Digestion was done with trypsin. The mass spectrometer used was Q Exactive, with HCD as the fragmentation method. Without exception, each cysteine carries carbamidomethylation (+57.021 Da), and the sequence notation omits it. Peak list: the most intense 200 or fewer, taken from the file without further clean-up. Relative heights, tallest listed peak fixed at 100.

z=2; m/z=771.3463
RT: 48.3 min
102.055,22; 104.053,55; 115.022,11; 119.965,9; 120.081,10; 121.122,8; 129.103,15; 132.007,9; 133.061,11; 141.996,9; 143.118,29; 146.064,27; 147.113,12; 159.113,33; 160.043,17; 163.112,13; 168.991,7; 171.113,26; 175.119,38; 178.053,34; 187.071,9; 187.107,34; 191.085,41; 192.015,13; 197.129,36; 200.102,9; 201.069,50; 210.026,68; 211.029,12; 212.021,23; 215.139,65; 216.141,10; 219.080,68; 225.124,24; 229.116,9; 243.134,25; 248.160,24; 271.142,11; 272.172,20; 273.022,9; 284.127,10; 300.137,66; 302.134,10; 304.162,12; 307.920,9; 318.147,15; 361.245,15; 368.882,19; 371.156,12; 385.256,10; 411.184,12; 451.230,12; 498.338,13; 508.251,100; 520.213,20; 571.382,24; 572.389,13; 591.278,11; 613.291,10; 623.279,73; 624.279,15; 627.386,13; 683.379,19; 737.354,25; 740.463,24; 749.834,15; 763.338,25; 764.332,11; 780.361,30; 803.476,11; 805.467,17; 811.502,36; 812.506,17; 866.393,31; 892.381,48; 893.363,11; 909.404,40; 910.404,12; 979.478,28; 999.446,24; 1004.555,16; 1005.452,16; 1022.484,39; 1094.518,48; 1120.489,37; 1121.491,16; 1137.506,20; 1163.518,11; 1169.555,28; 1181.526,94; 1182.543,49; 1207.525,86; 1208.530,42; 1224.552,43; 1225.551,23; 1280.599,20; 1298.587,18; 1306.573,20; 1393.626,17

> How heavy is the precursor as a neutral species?
In daltons, 1540.678, from (m/z − 1.00728) × 2.

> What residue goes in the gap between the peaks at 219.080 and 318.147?
A gap of 99.067 fits valine (V), residue mass 99.068.

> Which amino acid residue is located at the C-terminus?
Arginine, symbol R.

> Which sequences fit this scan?
- MSVSDLER[Deamidated]DGFER [90%]

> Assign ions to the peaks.
508.251 -> y4 | 1207.525 -> y10-17 | 623.279 -> y5 | 219.080 -> b2 | 300.137 -> b3-18 | 215.139 -> internal LE-28 | 104.053 -> immonium M | 201.069 -> b2-18 | 892.381 -> y7-17 | 1224.552 -> y10 | 1208.530 -> y10-17+i | 191.085 -> a2 | 909.404 -> y7 | 1022.484 -> y8 | 175.119 -> y1 | 1120.489 -> y9-17 | 187.107 -> internal SV | 159.113 -> internal SV-28 | 780.361 -> y6 | 763.338 -> y6-17 | 243.134 -> internal LE | 225.124 -> internal LE-18 | 1225.551 -> y10+i | 102.055 -> immonium E | 1137.506 -> y9 | 1306.573 -> y11-17 | 520.213 -> b5 | 1393.626 -> y12-17 | 1005.452 -> y8-17 | 1121.491 -> y9-17+i | 318.147 -> b3 | 624.279 -> y5+i | 451.230 -> y3 | 304.162 -> y2 | 910.404 -> y7+i | 284.127 -> internal VSD-18 | 302.134 -> internal VSD | 120.081 -> immonium F | 216.141 -> internal LE-28+i | 229.116 -> internal DL